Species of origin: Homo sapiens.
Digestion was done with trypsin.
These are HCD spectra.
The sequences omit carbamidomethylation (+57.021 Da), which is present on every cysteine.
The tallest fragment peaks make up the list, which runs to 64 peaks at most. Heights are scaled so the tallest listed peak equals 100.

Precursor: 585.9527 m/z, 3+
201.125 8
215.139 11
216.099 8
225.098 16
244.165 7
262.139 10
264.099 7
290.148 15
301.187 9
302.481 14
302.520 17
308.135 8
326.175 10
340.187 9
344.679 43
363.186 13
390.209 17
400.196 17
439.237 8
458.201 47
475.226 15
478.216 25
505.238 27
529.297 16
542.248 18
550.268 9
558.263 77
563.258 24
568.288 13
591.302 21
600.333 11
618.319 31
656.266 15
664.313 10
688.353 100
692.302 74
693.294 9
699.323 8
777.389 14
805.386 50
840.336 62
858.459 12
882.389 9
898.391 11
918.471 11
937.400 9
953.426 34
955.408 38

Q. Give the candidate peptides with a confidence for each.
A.
1) DSQSHTLEGLPLDTDK (confidence 0.99)

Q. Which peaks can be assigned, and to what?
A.
mz,ion
262.139,y2
344.679,y6(2+)
363.186,y3
478.216,y4
542.248,int. PLDTD
591.302,y5
656.266,b6
688.353,y6
777.389,y14(2+)
805.386,b15(2+)
858.459,y8
898.391,b8
937.400,b9-H2O
955.408,b9